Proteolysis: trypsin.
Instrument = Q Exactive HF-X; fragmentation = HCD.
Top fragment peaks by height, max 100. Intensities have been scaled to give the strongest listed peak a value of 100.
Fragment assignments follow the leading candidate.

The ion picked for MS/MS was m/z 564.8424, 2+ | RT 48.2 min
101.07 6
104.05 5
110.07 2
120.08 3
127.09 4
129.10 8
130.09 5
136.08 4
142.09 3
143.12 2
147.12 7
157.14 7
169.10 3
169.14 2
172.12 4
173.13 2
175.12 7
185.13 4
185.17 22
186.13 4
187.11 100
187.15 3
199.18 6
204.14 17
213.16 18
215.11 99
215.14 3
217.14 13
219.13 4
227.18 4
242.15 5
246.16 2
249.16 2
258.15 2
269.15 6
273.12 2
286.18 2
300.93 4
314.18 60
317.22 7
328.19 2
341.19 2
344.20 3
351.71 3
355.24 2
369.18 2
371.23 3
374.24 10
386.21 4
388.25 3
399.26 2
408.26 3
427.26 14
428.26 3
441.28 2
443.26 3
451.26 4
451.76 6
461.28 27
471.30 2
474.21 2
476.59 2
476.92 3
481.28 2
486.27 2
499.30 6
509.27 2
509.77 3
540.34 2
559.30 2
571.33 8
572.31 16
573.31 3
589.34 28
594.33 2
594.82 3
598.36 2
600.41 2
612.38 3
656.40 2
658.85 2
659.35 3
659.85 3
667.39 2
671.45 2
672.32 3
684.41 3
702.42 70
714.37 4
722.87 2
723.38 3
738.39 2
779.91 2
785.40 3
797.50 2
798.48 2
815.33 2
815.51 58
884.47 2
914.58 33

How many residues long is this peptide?
Peptide length = 11 residues.

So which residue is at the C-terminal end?
K, that is, lysine.

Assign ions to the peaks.
147.12 = y1 +K; 204.14 = y2 +G; 317.22 = y3 +I; 374.24 = y4 +G; 461.28 = y5 +S; 589.34 = y6 +Q; 702.42 = y7 +L; 351.71 = y7^2; 815.51 = y8 +L; 408.26 = y8^2; 914.58 = y9 +V; 215.11 = b2 +DV; 314.18 = b3 +V; 427.26 = b4 +L; 540.34 = b5 +L; 129.10 = y1-H2O; 130.09 = y1-NH3; 186.13 = y2-H2O; 571.33 = y6-H2O; 572.31 = y6-NH3; 684.41 = y7-H2O; 797.50 = y8-H2O; 798.48 = y8-NH3; 187.11 = a2; 286.18 = a3; 399.26 = a4; 185.17 = int VL-CO; 199.18 = int LL-CO; 213.16 = int VL; 227.18 = int LL; 242.15 = int LQ; 258.15 = int SGI; 273.12 = int QSG; 355.24 = int LLQ; 386.21 = int LQSG; 101.07 = Imm-Q

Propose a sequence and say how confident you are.
DVVLLQSGIGK
Probability: 0.99

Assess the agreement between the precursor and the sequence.
The error is +13.5 ppm relative to the theoretical m/z of 564.8348.

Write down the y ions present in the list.
y1, y2, y3, y4, y5, y6, y7, y8 and y9.